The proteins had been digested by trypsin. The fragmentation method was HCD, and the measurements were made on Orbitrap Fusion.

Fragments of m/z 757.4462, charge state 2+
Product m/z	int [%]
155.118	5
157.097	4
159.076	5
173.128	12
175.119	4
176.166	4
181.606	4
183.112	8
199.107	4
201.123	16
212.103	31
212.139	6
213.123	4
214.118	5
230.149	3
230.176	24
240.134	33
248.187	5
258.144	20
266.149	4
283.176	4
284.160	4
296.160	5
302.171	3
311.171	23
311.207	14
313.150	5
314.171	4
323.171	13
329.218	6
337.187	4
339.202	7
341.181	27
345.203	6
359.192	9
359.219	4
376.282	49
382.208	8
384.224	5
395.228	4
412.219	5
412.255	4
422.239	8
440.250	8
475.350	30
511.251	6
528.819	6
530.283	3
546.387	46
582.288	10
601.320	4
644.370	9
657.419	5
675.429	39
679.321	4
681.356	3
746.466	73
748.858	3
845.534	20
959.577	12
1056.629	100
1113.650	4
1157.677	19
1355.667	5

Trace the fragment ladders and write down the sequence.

Precursor: m/z 757.4462; charge: 2+; neutral mass: 1512.878 Da.

We read the y series from the C-terminus, starting from water plus a proton (19.018):
y1 376.282: +357.264 = K(+229.16)
y2 475.350: +99.068 = V
y3 546.387: +71.037 = A
y4 675.429: +129.042 = E
y5 746.466: +71.037 = A
y6 845.534: +99.068 = V
y7 959.577: +114.043 = N
y8 1056.629: +97.052 = P
y9 1157.677: +101.048 = T
The last y ion falls 356.21 short of MH+, which corresponds to an open gap

b series, N-terminal end first, starting from the mass of a proton (1.007):
b 157.097: +156.090 = tentatively R, or G + V, order unknown
b 258.144: +101.047 = T

b 258.144 plus y 1157.677 differs from the neutral mass plus two protons by 99.07 = V

Result: (156.090 Da)TVTPNVAEAVK[+229.1629], incomplete where a mass is shown.

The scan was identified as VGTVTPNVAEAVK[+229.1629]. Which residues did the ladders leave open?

- VG: calculated 156.090, observed 156.090
Total: 1512.871 Da calculated, 1512.878 Da from the precursor.

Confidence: 99%
Fragment matches: 157.10 -> b2+; 159.08 -> int. GT; 173.13 -> int. TV-CO; 183.11 -> int. TV-H2O; 199.11 -> int. TP; 201.12 -> int. TV; 212.10 -> int. PN; 214.12 -> int. NV; 230.15 -> a3+; 240.13 -> b3-H2O+; 258.14 -> b3+; 284.16 -> int. TVT-H2O; 302.17 -> int. TVT; 311.17 -> int. PNV; 313.15 -> int. TPN; 339.20 -> b4-H2O+; 359.19 -> int. GTVT; 376.28 -> y1+; 382.21 -> int. PNVA; 412.22 -> int. VTPN; 440.25 -> b5-H2O+; 475.35 -> y2+; 511.25 -> int. PNVAE; 528.82 -> y8++; 546.39 -> y3+; 582.29 -> int. PNVAEA; 657.42 -> y4-H2O+; 675.43 -> y4+; 746.47 -> y5+; 845.53 -> y6+; 959.58 -> y7+; 1056.63 -> y8+; 1157.68 -> y9+